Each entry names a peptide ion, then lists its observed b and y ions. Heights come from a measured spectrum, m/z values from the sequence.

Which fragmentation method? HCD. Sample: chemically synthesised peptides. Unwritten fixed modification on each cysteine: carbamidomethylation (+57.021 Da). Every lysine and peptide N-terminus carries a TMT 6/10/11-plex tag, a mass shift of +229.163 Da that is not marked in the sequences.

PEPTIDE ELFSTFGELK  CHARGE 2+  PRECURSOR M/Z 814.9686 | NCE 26
359.213:99 b1
376.276:88 y1
472.297:100 b2
489.360:87 y2
618.402:18 y3
619.365:91 b3
675.424:80 y4
706.397:48 b4
807.445:49 b5
822.492:57 y5
923.540:50 y6
954.513:45 b6
1010.572:96 y7
1140.578:69 b8
1157.640:81 y8
1253.661:47 b9
1270.724:60 y9

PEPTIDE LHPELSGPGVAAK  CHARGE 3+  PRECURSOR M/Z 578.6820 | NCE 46
240.660:7 b2++
289.187:5 b3++
343.254:60 b1
353.708:26 b4++
376.276:31 y1
410.250:3 b5++
447.313:33 y2
453.766:1 b6++
480.313:100 b2
482.277:2 b7++
518.350:46 y3
577.366:2 b3
617.418:7 y4
674.440:12 y5
706.409:12 b4
771.493:4 y6
819.493:2 b5
828.514:2 y7
906.525:1 b6
915.546:1 y8
963.546:2 b7

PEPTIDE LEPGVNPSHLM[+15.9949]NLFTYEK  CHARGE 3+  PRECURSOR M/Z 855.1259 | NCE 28
343.254:17 b1
376.276:32 y1
472.297:48 b2
505.318:29 y2
572.316:25 y7++
580.817:70 b9++
626.371:8 b4
637.359:70 b10++
668.382:40 y3
702.376:5 y9++
710.876:43 b11++
725.440:22 b5
767.898:54 b12++
769.429:73 y4
770.905:38 y10++
824.440:86 b13++
839.482:65 b6
862.948:29 y12++
897.974:36 b14++
916.498:100 y5
919.969:8 y13++
1023.567:43 b8
1029.582:22 y6
1030.030:6 b16++
1046.540:21 y16++
1111.062:6 y17++
1143.625:29 y7
1160.626:8 b9
1290.660:22 y8
1403.744:13 y9

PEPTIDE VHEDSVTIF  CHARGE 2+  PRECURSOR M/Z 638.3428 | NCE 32
166.086:10 y1
279.170:15 y2
329.239:7 b1
355.687:41 b4++
399.203:100 b5++
448.737:22 b6++
466.298:15 b2
499.261:37 b7++
555.803:5 b8++
595.340:12 b3
710.367:32 b4
797.399:41 b5
896.468:29 b6
997.515:27 b7